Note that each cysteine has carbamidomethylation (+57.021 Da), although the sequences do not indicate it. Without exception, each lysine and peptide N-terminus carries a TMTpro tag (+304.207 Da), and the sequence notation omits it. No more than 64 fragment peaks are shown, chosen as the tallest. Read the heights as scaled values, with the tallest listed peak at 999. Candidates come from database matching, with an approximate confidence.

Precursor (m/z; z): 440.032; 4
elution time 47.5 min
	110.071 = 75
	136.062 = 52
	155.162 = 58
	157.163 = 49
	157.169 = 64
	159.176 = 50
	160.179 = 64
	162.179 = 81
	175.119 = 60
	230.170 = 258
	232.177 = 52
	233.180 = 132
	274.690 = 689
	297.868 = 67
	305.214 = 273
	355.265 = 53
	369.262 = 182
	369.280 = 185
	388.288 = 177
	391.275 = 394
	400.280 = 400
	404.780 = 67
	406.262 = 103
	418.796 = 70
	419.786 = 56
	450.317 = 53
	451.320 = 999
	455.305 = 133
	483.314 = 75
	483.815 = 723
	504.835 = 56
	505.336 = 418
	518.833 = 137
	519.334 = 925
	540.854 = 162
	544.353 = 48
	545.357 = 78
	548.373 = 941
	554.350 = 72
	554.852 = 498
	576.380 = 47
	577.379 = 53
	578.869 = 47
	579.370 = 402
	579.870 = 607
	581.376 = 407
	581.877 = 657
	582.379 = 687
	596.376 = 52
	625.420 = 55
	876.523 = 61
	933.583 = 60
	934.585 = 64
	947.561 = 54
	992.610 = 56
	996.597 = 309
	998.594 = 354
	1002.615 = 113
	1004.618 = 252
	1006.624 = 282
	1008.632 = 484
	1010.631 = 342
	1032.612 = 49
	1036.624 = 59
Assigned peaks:
451.320  y1
548.373  y2
274.690  y2++
369.262  b1++
404.780  b2++
455.305  b3++
483.815  b4++
519.334  b5++
554.852  b6++
596.376  b7-H2O++
305.214  whole tag
Peptide: KATGAATPK
Confidence in the match: 0.99
Mods: only the fixed ones
Molecular formula: C60[13C]21H140N14[15N]6O21
Calculated mass: 1756.1029 Da
Explained intensity: 38%
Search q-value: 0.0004
Observed mass: 1756.099 Da
Order not shown by the fragments: none

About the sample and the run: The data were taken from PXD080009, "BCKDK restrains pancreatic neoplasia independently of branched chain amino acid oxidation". The sample comes from Mus musculus. Sample details: material: pancreas tissue; extract: phosphopeptide enrichment (Fe-NTA). Digestion was done with trypsin. Tandem mass spectra were obtained on Orbitrap Fusion Lumos by means of HCD fragmentation.